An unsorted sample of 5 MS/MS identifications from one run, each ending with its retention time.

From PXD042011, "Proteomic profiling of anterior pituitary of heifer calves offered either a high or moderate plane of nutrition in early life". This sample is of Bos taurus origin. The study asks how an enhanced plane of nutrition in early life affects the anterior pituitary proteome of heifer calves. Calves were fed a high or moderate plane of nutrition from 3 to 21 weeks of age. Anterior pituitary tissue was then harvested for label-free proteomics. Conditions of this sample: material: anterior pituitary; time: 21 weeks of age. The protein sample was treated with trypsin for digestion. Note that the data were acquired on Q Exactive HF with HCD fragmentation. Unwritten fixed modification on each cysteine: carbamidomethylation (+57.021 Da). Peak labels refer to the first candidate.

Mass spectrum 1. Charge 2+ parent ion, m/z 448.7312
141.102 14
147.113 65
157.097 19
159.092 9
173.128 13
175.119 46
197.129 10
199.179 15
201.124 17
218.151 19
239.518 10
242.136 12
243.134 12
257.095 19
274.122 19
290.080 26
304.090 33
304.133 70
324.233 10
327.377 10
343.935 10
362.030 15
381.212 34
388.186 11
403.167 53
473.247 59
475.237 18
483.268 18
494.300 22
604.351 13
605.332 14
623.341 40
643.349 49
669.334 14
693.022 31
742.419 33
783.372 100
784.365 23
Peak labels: y1 = 147.113, y2-NH3 = 201.124, y2 = 218.151, b2 = 274.122, y3 = 381.212, b3 = 403.167, y4 = 494.300, y5-H2O = 605.332, y5 = 623.341, y6 = 783.372
Call: ICELYAK, probability 99%
Retention time: 22.3 min

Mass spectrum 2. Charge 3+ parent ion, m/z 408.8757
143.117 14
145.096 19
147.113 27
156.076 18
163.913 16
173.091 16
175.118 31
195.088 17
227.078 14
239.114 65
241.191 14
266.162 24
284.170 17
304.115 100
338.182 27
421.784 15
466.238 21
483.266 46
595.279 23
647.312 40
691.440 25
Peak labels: y1 = 147.113, b2 = 239.114, y2-H2O = 266.162, y2 = 284.170, b3 = 338.182, b4 = 466.238, y4 = 483.266, b5 = 595.279
Call: THVQEFAQHK, probability 99%
Retention time: 13.5 min

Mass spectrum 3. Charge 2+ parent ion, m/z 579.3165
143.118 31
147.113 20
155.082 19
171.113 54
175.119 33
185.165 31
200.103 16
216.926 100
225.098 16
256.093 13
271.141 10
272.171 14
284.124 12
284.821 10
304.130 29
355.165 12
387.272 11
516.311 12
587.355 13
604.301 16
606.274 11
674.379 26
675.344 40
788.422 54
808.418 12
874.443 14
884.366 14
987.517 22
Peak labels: a2 = 143.118, b2 = 171.113, y1 = 175.119, AAQ internal = 271.141, y3 = 387.272, y4 = 516.311, y5 = 587.355, y6 = 674.379, y7 = 788.422, y9 = 987.517
Call: VAAQNSAEVIR, probability 99%
Retention time: 19.1 min

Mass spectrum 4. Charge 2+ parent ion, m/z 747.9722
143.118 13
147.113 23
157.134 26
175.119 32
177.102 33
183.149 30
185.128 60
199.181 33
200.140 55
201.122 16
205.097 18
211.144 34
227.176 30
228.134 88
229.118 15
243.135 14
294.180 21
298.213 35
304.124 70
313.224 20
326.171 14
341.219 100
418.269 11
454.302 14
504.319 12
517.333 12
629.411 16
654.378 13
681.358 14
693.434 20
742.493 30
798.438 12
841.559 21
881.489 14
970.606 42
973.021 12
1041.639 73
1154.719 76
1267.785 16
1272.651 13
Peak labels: LA-CO internal = 157.134, y1 = 175.119, LA internal = 185.128, LL-CO internal = 199.181, a2 = 200.140, EV-CO internal = 201.122, LL internal = 227.176, b2 = 228.134, EV internal = 229.118, LLA internal = 298.213, a3 = 313.224, b3 = 341.219, b4 = 454.302, y5 = 629.411, b6 = 654.378, y6 = 742.493, y7 = 841.559, y8 = 970.606, y9 = 1041.639, y10 = 1154.719, y11 = 1267.785
Call: NLLLAEVINVIKR, probability 99%
Retention time: 98.2 min

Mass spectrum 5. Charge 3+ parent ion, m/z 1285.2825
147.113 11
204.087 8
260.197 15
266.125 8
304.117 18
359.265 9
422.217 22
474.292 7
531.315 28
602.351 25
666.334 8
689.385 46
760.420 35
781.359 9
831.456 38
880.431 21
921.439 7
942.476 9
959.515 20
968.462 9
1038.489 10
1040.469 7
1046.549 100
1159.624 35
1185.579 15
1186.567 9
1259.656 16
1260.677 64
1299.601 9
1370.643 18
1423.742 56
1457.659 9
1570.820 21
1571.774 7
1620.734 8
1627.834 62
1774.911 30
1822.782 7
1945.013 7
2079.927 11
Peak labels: y1 = 147.113, y2 = 260.197, HQ internal = 266.125, y3 = 359.265, b4 = 422.217, y4 = 474.292, y5 = 531.315, y6 = 602.351, b6 = 666.334, y7 = 689.385, y8 = 760.420, b7 = 781.359, y9 = 831.456, b8 = 880.431, y10-NH3 = 942.476, y10 = 959.515, b10 = 1038.489, b20++ = 1040.469, y11 = 1046.549, y12 = 1159.624, b11 = 1185.579, y13 = 1260.677, b12 = 1299.601, b13 = 1370.643, y14 = 1423.742, b14 = 1457.659, y15 = 1570.820, b15 = 1620.734, y16 = 1627.834, y17 = 1774.911, b17 = 1822.782, y19 = 1945.013, b20 = 2079.927
Call: GVHQPFDVSAFNASYSDSGLFGFYTISQAASAGDVIK, probability 99%
Retention time: 98.8 min